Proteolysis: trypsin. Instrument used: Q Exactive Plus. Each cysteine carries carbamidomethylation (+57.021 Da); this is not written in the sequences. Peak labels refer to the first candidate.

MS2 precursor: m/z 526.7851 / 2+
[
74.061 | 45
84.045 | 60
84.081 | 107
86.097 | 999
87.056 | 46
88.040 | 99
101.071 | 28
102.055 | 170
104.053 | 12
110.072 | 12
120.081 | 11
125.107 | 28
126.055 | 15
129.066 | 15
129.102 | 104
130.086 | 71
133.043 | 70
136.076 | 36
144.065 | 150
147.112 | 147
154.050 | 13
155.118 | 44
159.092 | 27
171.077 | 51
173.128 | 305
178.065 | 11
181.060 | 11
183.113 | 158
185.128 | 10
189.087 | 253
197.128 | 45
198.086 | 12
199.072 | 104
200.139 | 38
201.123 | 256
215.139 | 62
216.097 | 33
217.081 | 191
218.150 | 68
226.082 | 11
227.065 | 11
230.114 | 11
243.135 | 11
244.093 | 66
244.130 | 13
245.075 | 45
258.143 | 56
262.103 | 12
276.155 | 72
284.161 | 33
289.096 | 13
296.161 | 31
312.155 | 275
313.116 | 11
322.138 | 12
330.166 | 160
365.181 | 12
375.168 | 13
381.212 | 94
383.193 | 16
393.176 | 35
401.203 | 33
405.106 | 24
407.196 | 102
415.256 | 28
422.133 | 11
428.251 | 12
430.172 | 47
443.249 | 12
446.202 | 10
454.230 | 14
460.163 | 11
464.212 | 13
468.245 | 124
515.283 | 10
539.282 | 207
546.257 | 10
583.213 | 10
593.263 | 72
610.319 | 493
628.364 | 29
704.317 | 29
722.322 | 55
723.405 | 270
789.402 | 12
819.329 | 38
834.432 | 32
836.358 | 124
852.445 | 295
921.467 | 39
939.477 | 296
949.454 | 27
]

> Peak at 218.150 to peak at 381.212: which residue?
The residue mass of tyrosine (Y) is 163.063, which matches the gap of 163.062.

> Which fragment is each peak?
  86.097 L/I immonium
  610.319 y6
  173.128 a2
  939.477 y9
  852.445 y8
  312.155 b3-H2O
  723.405 y7
  201.123 b2
  189.087 internal SE-CO
  539.282 y5
  217.081 internal SE
  102.055 E immonium
  330.166 b3
  183.113 b2-H2O
  147.112 y1
  468.245 y4
  84.081 K-NH3 immonium
  199.072 internal SE-H2O
  129.102 y1-H2O
  381.212 y3
  130.086 y1-NH3
  218.150 y2
  215.139 internal EI-CO
  84.045 E-H2O immonium
  921.467 y9-H2O
  200.139 y2-H2O
  136.076 Y immonium
  393.176 internal AASY
  401.203 internal SEIA
  834.432 y8-H2O
  415.256 a4
  443.249 b4
  322.138 internal ASY
  243.135 internal EI
  230.114 internal AAS
  185.128 internal IA

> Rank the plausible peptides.
1. LSEIAASYAK (high, 99%)
Likely co-fragmented peptide: KDALSLCQD [z=2] - b2 244.130, y2 262.103, y3 422.133, b4 428.251, b5 515.283, b6 628.364